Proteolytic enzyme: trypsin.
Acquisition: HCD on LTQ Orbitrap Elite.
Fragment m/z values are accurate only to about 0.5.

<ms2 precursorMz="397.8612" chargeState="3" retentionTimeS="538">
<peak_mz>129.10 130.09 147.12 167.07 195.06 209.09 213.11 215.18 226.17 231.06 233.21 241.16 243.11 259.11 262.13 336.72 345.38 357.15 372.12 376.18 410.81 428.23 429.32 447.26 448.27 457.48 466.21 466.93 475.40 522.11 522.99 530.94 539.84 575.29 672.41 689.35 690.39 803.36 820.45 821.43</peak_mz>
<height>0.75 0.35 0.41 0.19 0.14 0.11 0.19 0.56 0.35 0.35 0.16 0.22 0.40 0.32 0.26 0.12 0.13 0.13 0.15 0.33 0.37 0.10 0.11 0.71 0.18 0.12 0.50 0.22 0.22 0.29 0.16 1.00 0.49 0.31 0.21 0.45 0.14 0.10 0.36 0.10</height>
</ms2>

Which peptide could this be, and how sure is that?
IEEMNKANDK (confidence 0.99)

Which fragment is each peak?
129.10 = y1-H2O+, 147.12 = y1+, 215.18 = a2+, 243.11 = b2+, 262.13 = y2+, 345.38 = y6++, 372.12 = b3+, 376.18 = y3+, 410.81 = y7++, 447.26 = y4+, 448.27 = y4+ M+1, 466.21 = b8++, 475.40 = y8++, 539.84 = y9++, 575.29 = y5+, 689.35 = y6+, 690.39 = y6+ M+1, 803.36 = y7-NH3+, 820.45 = y7+, 821.43 = y7+ M+1

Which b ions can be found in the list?
b2, b3 and b8.

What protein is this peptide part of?
Small ribosomal subunit protein uS19 (rpsS, B8I7Y3, Ruminiclostridium cellulolyticum), residues 19 to 28.